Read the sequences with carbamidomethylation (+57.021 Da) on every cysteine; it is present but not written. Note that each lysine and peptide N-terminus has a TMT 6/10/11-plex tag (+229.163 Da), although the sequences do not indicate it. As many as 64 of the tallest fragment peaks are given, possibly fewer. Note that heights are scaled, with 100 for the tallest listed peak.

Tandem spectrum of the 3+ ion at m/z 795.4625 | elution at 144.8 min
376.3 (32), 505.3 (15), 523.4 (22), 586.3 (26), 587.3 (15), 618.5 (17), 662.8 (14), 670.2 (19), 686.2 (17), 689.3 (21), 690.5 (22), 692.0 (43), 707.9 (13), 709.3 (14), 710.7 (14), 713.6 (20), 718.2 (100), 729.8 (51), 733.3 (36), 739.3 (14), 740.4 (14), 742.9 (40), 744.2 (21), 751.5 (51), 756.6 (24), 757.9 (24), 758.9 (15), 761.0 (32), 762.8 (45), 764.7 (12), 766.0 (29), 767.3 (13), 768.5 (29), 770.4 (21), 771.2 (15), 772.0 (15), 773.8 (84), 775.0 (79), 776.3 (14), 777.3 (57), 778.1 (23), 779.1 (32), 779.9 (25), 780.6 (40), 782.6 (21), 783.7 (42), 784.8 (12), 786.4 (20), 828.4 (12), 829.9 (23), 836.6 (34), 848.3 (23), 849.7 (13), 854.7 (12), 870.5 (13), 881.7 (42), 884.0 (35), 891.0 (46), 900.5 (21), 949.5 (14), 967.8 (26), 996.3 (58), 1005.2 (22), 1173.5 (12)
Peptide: LLWSVQVDHQLFALEK
Confidence: almost certain
Modified residues: only the fixed ones
Chemical formula: C107[13C]8H180N24[15N]2O28
Calculated monoisotopic mass: 2383.3669 Da
Precursor mass error: -0.5 ppm
Explained intensity: 17%
Backbone bonds with an ion: 7 of 15
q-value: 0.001
Protein: KICSTOR complex protein ITFG2 (ITFG2, Q969R8)
Neutral mass: 2383.366 Da
Residues whose order the peaks leave open: L1-V5, Q6-Q10
Annotated peaks: 376.3 = y1; 505.3 = y2; 618.5 = y3; 689.3 = y4; 779.1 = y11(2+); 828.4 = b5 or y12(2+); 836.6 = y5; 884.0 = b13(2+); 949.5 = y6; 996.3 = b15-18(2+); 1005.2 = b15(2+)

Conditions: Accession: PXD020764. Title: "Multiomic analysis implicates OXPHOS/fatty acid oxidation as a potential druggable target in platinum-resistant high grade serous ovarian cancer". Sample species: Homo sapiens. The sample: material: cells; health: high grade serous ovarian cancer; extract: acetyl-lysine peptide enrichment (acetylome); multiplexed conditions: cell line pairs (platinum-sensitive and resistant), carboplatin 8 h, 24 h or vehicle, plus bridge channel. Protein cleavage by trypsin. Spectra were recorded on Orbitrap Fusion using CID fragmentation. Expect fragment mass errors of up to 0.5 m/z.